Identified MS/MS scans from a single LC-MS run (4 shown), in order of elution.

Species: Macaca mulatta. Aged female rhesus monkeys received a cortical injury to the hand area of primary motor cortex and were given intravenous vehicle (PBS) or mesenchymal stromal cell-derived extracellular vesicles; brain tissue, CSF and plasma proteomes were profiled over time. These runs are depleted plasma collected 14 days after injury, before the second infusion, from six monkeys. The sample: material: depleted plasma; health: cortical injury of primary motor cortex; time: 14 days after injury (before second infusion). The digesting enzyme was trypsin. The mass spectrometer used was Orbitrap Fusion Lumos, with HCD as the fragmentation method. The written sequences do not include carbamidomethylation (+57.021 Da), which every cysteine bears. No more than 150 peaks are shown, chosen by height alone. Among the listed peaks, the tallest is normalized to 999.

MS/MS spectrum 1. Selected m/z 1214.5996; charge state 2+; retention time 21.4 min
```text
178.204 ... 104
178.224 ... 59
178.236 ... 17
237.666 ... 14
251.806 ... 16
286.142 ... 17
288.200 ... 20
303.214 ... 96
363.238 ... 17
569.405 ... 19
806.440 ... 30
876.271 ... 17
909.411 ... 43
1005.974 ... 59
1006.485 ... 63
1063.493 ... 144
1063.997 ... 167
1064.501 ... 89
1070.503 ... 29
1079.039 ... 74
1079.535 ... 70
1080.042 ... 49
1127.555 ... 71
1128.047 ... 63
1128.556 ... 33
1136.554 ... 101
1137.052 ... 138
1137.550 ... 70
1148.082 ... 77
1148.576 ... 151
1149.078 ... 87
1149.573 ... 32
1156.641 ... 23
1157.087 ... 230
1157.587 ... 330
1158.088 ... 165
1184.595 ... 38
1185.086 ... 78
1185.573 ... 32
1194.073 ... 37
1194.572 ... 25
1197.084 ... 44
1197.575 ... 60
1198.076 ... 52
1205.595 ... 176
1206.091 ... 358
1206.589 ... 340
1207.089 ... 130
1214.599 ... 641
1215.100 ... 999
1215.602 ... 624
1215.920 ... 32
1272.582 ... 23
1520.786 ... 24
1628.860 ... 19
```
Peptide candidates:
#1 DHRHPHEPHEHGRPPPPDKR, probability 90%
PTMs: none | Precursor error: +1.7 ppm | Matched intensity: 79% | Order taken from the database: H2-E7, P8-E10, H11-R13
Matched peaks: 303.214 -> y2, 806.440 -> y7, 909.411 -> b7, 1005.974 -> b17^2, 1063.493 -> b18^2, 1063.997 -> b18^2+i, 1064.501 -> b18^2+2i, 1127.555 -> b19^2, 1128.047 -> b19^2+i, 1128.556 -> b19^2+2i, 1148.082 -> y19-H2O^2, 1148.576 -> y19-NH3^2, 1149.078 -> y19-NH3^2+i, 1149.573 -> y19-NH3^2+2i, 1156.641 -> y10, 1157.087 -> y19^2, 1157.587 -> y19^2+i, 1158.088 -> y19^2+2i, 1205.595 -> precursor-H2O^2, 1206.091 -> precursor-NH3^2, 1206.589 -> precursor-NH3^2+i, 1207.089 -> precursor-NH3^2+2i, 1214.599 -> precursor^2, 1215.100 -> precursor^2+i, 1215.602 -> precursor^2+2i, 1272.582 -> b10

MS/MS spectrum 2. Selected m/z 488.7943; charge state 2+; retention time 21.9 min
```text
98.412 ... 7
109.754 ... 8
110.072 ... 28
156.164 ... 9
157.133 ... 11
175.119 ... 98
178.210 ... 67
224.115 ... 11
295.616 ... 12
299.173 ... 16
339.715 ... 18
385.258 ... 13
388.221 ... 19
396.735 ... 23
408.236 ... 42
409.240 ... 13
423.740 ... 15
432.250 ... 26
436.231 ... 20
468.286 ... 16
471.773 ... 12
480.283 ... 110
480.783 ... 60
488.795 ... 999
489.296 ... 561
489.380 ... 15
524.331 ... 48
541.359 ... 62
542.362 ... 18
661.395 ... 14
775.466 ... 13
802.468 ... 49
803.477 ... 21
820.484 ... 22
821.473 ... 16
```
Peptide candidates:
#1 LANHPIRR, probability 98%
PTMs: none | Precursor error: +1.4 ppm | Matched intensity: 91% | Order taken from the database: P5-R7
Matched peaks: 110.072 -> imm(H), 157.133 -> a2, 175.119 -> y1, 299.173 -> b3, 339.715 -> y5^2, 388.221 -> y6-NH3^2, 396.735 -> y6^2, 408.236 -> a4, 409.240 -> a4+i, 423.740 -> y7-NH3^2, 432.250 -> y7^2, 436.231 -> b4, 480.283 -> precursor-NH3^2, 480.783 -> precursor-NH3^2+i, 488.795 -> precursor^2, 489.296 -> precursor^2+i, 524.331 -> y4-NH3, 541.359 -> y4, 542.362 -> y4+i, 661.395 -> y5-NH3, 802.468 -> b7, 803.477 -> b7+i

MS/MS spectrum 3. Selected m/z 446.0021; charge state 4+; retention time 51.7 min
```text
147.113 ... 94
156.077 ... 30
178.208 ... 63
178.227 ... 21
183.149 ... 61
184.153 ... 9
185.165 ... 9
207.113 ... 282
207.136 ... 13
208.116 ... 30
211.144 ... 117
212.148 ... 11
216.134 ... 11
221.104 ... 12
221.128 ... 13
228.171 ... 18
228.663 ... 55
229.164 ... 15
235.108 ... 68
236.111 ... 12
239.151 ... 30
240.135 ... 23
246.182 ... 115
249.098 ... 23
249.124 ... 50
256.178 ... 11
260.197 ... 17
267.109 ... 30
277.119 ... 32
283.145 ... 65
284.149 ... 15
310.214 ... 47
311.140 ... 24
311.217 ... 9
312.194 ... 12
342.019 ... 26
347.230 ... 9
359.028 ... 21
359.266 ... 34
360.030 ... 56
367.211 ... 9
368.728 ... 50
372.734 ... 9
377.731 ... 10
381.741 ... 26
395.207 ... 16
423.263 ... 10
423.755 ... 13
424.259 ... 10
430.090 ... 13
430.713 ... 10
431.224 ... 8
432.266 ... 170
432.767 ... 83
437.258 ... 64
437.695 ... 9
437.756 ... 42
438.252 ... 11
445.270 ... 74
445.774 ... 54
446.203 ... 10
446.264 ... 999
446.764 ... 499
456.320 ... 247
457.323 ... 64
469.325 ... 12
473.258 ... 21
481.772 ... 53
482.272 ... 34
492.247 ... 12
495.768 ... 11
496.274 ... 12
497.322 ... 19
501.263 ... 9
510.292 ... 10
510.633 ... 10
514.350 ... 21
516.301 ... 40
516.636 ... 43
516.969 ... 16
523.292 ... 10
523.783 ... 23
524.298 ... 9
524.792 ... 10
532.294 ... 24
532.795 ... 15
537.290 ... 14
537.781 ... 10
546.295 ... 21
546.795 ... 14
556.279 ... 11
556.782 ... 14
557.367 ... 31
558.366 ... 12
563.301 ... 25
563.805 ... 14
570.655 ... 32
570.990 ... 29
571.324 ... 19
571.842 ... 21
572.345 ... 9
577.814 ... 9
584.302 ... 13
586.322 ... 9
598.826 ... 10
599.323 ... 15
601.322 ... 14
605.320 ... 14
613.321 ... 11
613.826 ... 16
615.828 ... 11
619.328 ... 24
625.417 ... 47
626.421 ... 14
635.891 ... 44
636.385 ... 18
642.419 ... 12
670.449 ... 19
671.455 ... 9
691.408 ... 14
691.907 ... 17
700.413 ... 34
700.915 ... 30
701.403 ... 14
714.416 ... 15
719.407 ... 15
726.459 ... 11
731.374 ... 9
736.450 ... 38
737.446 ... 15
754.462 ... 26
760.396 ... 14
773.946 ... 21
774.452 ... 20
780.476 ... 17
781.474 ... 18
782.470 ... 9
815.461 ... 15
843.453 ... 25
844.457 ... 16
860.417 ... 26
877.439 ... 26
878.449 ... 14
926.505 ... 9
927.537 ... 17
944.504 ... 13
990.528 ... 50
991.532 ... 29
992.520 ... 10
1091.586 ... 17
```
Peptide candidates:
#1 AYFEKSKEQLTPLVK, probability 99%
PTMs: none | Precursor error: +1.2 ppm | Matched intensity: 28% | Order taken from the database: S6-E8
Matched peaks: 147.113 -> y1, 207.113 -> a2, 208.116 -> a2+i, 228.171 -> y2-H2O, 228.663 -> y4^2, 229.164 -> y4^2+i, 235.108 -> b2, 236.111 -> b2+i, 246.182 -> y2, 310.214 -> PLV internal, 311.217 -> PLV internal+i, 312.194 -> LTP internal, 359.266 -> y3, 456.320 -> y4, 457.323 -> y4+i, 492.247 -> b8^2, 516.301 -> y13^3, 516.636 -> y13^3+i, 516.969 -> y13^3+2i, 556.279 -> b9^2, 556.782 -> b9^2+i, 557.367 -> y5, 558.366 -> y5+i, 570.655 -> y14^3, 570.990 -> y14^3+i, 571.324 -> y14^3+2i, 571.842 -> y10^2, 572.345 -> y10^2+i, 635.891 -> y11^2, 670.449 -> y6, 671.455 -> y6+i, 691.408 -> y12-H2O^2, 691.907 -> y12-H2O^2+i, 700.413 -> y12^2, 700.915 -> y12^2+i, 773.946 -> y13^2, 774.452 -> y13^2+i

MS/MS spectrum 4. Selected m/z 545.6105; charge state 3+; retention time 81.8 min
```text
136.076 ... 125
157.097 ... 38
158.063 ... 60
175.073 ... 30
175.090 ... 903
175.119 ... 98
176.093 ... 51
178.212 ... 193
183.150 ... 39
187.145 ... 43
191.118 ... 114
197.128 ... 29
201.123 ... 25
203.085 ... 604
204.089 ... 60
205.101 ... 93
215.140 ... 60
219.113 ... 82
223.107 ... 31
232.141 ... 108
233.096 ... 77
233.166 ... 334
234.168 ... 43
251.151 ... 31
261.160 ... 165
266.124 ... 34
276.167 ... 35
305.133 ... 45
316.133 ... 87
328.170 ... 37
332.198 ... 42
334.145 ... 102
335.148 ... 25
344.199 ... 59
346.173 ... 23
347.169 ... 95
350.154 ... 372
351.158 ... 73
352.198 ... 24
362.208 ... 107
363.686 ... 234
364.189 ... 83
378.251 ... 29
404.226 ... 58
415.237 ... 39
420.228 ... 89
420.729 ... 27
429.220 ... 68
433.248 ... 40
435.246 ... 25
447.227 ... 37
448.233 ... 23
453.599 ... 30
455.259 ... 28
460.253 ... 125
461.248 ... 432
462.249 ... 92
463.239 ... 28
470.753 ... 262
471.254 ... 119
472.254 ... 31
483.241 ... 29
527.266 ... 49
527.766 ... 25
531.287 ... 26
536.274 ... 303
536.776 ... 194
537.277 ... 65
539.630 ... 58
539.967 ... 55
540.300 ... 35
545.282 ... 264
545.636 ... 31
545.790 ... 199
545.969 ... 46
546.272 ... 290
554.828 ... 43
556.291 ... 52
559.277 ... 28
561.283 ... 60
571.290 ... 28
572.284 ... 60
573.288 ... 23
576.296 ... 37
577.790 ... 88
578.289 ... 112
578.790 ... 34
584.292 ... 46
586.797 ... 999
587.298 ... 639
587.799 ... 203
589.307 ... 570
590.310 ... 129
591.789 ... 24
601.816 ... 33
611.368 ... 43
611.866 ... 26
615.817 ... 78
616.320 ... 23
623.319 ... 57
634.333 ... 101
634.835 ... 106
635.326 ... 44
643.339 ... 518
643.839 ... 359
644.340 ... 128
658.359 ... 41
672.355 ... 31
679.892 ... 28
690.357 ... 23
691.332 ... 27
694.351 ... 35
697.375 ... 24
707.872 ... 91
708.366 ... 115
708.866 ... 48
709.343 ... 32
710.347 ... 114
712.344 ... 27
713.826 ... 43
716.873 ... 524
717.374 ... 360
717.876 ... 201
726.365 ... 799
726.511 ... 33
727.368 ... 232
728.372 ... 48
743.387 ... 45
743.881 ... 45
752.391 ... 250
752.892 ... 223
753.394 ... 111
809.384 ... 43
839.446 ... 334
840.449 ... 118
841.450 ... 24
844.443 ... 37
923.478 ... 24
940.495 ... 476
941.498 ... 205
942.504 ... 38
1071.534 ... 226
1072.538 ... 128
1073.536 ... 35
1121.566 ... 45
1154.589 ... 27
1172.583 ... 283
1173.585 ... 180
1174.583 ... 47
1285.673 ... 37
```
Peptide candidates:
#1 MAFLTMTLHQGGATR, probability 99%
PTMs: none | Precursor error: +1.7 ppm | Matched intensity: 81% | Order taken from the database: G12-A13
Matched peaks: 175.090 -> a2, 175.119 -> y1, 176.093 -> a2+i, 187.145 -> LT-CO internal, 191.118 -> AF-CO internal, 197.128 -> LT-H2O internal, 203.085 -> b2, 204.089 -> b2+i, 205.101 -> TM-CO internal, 215.140 -> LT internal, 219.113 -> AF internal, 233.096 -> TM internal, 233.166 -> FL-CO internal, 234.168 -> FL-CO internal+i, 251.151 -> LH internal, 261.160 -> FL internal, 266.124 -> HQ internal, 276.167 -> y2, 316.133 -> TMT-H2O internal, 332.198 -> AFL internal, 334.145 -> TMT internal, 335.148 -> TMT internal+i, 344.199 -> FLT-H2O internal, 350.154 -> b3, 351.158 -> b3+i, 352.198 -> TLH internal, 362.208 -> FLT internal, 363.686 -> y7^2, 364.189 -> y7^2+i, 404.226 -> y4, 420.228 -> y8^2, 420.729 -> y8^2+i, 433.248 -> AFLT internal, 435.246 -> a4, 447.227 -> LTMT internal, 448.233 -> LTMT internal+i, 461.248 -> y5, 462.249 -> y5+i, 463.239 -> b4, 470.753 -> y9^2, 471.254 -> y9^2+i, 483.241 -> MTLH internal, 527.266 -> y10-H2O^2, 527.766 -> y10-H2O^2+i, 536.274 -> y10^2, 536.776 -> y10^2+i, 537.277 -> y10^2+2i, 572.284 -> y6-NH3, 573.288 -> y6-NH3+i, 577.790 -> y11-H2O^2, 578.289 -> y11-NH3^2, 578.790 -> y11-NH3^2+i, 586.797 -> y11^2, 587.298 -> y11^2+i, 587.799 -> y11^2+2i, 589.307 -> y6, 590.310 -> y6+i, 634.333 -> y12-H2O^2, 634.835 -> y12-H2O^2+i, 643.339 -> y12^2, 643.839 -> y12^2+i, 644.340 -> y12^2+2i, 707.872 -> y13-H2O^2, 709.343 -> y7-NH3, 716.873 -> y13^2, 717.374 -> y13^2+i, 717.876 -> y13^2+2i, 726.365 -> y7, 727.368 -> y7+i, 728.372 -> y7+2i, 743.387 -> y14-H2O^2, 743.881 -> y14-NH3^2, 752.391 -> y14^2, 752.892 -> y14^2+i, 753.394 -> y14^2+2i, 839.446 -> y8, 840.449 -> y8+i, 841.450 -> y8+2i, 923.478 -> y9-NH3, 940.495 -> y9, 941.498 -> y9+i, 942.504 -> y9+2i, 1071.534 -> y10, 1072.538 -> y10+i, 1073.536 -> y10+2i, 1172.583 -> y11, 1173.585 -> y11+i, 1174.583 -> y11+2i, 1285.673 -> y12